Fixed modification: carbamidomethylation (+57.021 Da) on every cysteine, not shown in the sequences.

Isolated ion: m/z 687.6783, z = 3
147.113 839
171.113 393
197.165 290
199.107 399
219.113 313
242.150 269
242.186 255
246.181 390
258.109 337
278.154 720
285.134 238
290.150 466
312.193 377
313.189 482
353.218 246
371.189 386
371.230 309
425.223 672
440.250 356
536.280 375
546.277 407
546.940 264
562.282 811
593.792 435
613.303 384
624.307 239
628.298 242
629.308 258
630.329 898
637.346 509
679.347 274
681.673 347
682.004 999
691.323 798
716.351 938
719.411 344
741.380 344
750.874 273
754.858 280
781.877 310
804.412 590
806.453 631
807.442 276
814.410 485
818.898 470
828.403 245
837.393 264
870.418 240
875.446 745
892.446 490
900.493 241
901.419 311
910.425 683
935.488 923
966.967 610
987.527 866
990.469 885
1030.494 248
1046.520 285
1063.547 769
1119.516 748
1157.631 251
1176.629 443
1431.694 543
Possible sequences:
#1 KLEQMPSKEDAIEHFMK: very strong
Modifications: none | Molecular formula: C90H145N23O28S2 | Monoisotopic mass: 2060.0071 Da | Intensity explained: 60% | Bonds covered: 15 of 16 | Source protein: Poly [ADP-ribose] polymerase 1 (PARP1, P09874) | Position in protein: 600-616 | Observed mass: 2060.013 Da | Order not fixed by the main ion series: P6-S7
Assigned peaks:
* 147.113 = y1
* 278.154 = y2
* 425.223 = y3
* 562.282 = y4
* 691.323 = y5
* 804.412 = y6
* 875.446 = y7
* 990.469 = y8
* 1119.516 = y9
* 624.307 = y10^2+
* 1431.694 = y12
* 716.351 = y12^2+
* 781.877 = y13^2+
* 910.425 = y15^2+
* 966.967 = y16^2+
* 242.186 = b2
* 371.230 = b3
* 630.329 = b5
* 814.410 = b7
* 536.280 = b9^2+
* 593.792 = b10^2+
* 629.308 = b11^2+
* 818.898 = b14^2+
* 892.446 = b15^2+
* 837.393 = y14-NH3^2+
* 901.419 = y15-H2O^2+
* 353.218 = b3-H2O
* 613.303 = b5-NH3
* 681.673 = parent-H2O^3+
* 682.004 = parent-NH3^3+
* 258.109 = internal EQ
* 285.134 = internal HF
* 313.189 = internal PSK
* 628.298 = internal PSKEDA

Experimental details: Source organism: Homo sapiens. Fragmentation | HCD.